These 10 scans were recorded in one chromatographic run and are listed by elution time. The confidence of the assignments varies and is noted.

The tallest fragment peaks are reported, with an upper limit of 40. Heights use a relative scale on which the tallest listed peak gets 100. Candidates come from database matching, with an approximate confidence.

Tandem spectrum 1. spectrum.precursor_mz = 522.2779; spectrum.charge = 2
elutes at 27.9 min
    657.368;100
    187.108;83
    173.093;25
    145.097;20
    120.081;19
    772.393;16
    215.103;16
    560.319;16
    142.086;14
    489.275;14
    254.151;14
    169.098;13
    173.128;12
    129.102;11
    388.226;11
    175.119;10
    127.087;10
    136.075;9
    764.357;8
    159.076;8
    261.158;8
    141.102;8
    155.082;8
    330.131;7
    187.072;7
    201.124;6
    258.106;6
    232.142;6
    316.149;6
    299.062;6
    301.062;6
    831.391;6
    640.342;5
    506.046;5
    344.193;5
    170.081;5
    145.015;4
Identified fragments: 175.119 (y1), 489.275 (y4), 560.319 (y5), 657.368 (y6), 316.149 (b3), 640.342 (y6-NH3), 201.124 (a2), 258.106 (internal-ADA)
Rank 1: VESAPADAKR (confidence 95%)
Cleavages seen: 5 of 9; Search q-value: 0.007; Order not fixed by the main ion series: V1-S3, D7-K9

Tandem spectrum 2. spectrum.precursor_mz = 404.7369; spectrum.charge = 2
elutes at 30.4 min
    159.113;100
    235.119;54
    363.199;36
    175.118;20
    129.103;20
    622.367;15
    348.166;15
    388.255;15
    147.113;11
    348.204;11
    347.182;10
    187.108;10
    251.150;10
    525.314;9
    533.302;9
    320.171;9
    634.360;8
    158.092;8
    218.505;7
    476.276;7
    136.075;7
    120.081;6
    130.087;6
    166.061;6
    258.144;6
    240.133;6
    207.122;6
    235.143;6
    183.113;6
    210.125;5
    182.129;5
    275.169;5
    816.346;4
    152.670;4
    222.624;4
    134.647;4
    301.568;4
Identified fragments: 147.113 (y1), 275.169 (y2), 388.255 (y3), 525.314 (y4), 622.367 (y5), 187.108 (b2), 129.103 (y1-H2O), 130.087 (y1-NH3), 258.144 (y2-NH3), 159.113 (a2), 348.204 (internal-PHL)
Rank 1: SVPHLQK (confidence 90%)
Cleavages seen: 5 of 6; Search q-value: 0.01; Order not fixed by the main ion series: S1-V2

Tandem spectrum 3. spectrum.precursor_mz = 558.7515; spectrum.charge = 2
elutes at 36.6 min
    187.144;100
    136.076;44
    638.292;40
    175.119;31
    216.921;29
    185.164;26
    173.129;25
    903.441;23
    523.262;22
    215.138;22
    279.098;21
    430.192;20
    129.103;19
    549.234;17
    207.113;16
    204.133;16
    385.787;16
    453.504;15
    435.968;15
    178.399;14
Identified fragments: 175.119 (y1), 523.262 (y4), 638.292 (y5), 279.098 (b2), 136.076 (immonium Y)
Rank 1: YDVTDGYQR (confidence 90%)
Cleavages seen: 4 of 8; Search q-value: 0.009; Order not fixed by the main ion series: Y1-D2, V3-T4, G6-Q8

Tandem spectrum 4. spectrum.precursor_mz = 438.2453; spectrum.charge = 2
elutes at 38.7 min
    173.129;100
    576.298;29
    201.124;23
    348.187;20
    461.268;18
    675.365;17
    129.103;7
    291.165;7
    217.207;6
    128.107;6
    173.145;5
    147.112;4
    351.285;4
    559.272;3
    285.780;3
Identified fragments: 147.112 (y1), 291.165 (y3), 348.187 (y4), 675.365 (y7), 201.124 (b2), 129.103 (y1-H2O), 173.129 (a2)
Rank 1: LSEVVGSGK (confidence 75%)

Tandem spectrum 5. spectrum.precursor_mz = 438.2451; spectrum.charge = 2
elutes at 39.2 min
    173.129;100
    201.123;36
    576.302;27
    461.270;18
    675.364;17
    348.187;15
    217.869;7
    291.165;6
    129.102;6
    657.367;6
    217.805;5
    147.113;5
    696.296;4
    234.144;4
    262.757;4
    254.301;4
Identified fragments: 147.113 (y1), 291.165 (y3), 348.187 (y4), 675.364 (y7), 201.123 (b2), 129.102 (y1-H2O), 173.129 (a2)
Rank 1: LSEVVGSGK (confidence 75%)

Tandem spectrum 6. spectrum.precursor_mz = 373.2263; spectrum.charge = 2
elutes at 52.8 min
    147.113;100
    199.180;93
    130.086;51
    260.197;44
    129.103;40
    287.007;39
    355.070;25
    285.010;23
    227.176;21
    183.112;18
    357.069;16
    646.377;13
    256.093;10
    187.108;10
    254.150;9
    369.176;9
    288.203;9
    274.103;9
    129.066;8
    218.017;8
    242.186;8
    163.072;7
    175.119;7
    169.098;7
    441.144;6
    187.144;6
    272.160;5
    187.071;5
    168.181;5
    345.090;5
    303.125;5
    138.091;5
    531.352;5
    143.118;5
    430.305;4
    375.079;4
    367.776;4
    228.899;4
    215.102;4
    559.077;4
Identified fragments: 147.113 (y1), 260.197 (y2), 531.352 (y5), 646.377 (y6), 215.102 (b2), 129.103 (y1-H2O), 130.086 (y1-NH3), 242.186 (y2-H2O), 187.108 (a2), 254.150 (internal-ASL-H2O), 256.093 (internal-DAS-H2O), 272.160 (internal-ASL), 274.103 (internal-DAS)
Rank 1: VDASLLK (confidence 50%) / VDTAVIK (confidence 5%)
More than one peptide fits the precursor and some of the fragments.

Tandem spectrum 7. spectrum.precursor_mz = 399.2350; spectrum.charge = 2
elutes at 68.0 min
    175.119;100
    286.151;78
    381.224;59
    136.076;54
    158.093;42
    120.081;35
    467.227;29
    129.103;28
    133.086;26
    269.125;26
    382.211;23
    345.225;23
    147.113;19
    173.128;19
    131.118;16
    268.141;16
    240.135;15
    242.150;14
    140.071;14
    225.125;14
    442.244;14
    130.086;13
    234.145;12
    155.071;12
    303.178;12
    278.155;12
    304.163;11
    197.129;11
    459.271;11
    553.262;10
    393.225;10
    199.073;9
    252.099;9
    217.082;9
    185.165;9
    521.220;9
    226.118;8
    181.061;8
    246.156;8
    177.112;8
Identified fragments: none made
Rank 1: none found

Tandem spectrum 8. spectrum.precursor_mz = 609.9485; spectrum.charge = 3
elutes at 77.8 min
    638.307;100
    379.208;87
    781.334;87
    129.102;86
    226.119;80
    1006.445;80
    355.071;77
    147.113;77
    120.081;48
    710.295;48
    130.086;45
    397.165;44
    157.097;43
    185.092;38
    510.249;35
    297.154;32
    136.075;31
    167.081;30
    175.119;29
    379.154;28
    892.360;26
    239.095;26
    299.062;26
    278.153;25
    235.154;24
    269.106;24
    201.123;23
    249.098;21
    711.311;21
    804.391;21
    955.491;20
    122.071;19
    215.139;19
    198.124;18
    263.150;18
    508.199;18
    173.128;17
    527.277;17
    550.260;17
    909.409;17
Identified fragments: 147.113 (y1), 278.153 (y2), 550.260 (y5), 710.295 (y6), 781.334 (y7), 1006.445 (y9), 379.208 (b3), 510.249 (b4), 638.307 (b5), 129.102 (y1-H2O), 130.086 (y1-NH3), 892.360 (y8-NH3), 804.391 (b7-H2O), 157.097 (internal-PS-CO), 167.081 (internal-PS-H2O), 185.092 (internal-PS), 198.124 (internal-QP-CO), 226.119 (internal-QP), 269.106 (internal-HM), 297.154 (internal-PQA), 397.165 (internal-QHM)
Rank 1: IQHMQPSPQAC(cam)NSAMK (confidence 99%)
Cleavages seen: 9 of 15; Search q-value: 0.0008; Order not fixed by the main ion series: I1-H3, P6-S7, P8-Q9, N12-A14

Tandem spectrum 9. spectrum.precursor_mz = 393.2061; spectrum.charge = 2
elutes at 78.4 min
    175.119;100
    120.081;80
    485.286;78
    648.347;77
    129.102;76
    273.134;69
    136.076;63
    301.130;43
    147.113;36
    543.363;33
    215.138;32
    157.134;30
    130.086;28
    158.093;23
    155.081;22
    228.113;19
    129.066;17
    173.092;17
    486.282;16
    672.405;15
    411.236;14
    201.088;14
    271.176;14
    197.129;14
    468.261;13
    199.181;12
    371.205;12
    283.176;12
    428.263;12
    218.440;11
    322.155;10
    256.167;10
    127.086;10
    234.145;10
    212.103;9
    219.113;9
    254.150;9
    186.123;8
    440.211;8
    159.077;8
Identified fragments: 175.119 (y1), 428.263 (y4), 485.286 (y5), 648.347 (y6), 301.130 (b2), 158.093 (y1-NH3), 411.236 (y4-NH3), 468.261 (y5-NH3), 273.134 (a2), 127.086 (internal-GP-CO), 155.081 (internal-GP), 212.103 (internal-GPG), 254.150 (internal-PGV), 136.076 (immonium Y)
Rank 1: HYGPGVR (confidence 80%)

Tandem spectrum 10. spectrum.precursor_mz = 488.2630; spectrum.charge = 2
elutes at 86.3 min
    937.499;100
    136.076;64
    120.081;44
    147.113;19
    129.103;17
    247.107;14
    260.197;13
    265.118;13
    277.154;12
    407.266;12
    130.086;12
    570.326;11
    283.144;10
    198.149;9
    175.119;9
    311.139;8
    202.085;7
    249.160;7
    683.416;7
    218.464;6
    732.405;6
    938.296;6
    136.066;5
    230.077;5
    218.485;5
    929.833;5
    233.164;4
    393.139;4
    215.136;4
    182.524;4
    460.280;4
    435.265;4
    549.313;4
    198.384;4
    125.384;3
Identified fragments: 147.113 (y1), 260.197 (y2), 407.266 (y3), 570.326 (y4), 683.416 (y5), 129.103 (y1-H2O), 130.086 (y1-NH3), 277.154 (y4-NH3^2+), 265.118 (a2), 283.144 (internal-YF-CO), 311.139 (internal-YF), 120.081 (immonium F), 136.076 (immonium Y)
Rank 1: EYLYFLK (confidence 90%)
Cleavages seen: 5 of 6; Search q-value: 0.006; Order not fixed by the main ion series: E1-Y2

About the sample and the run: The proteins underwent trypsin digestion. These spectra were measured on Q Exactive HF.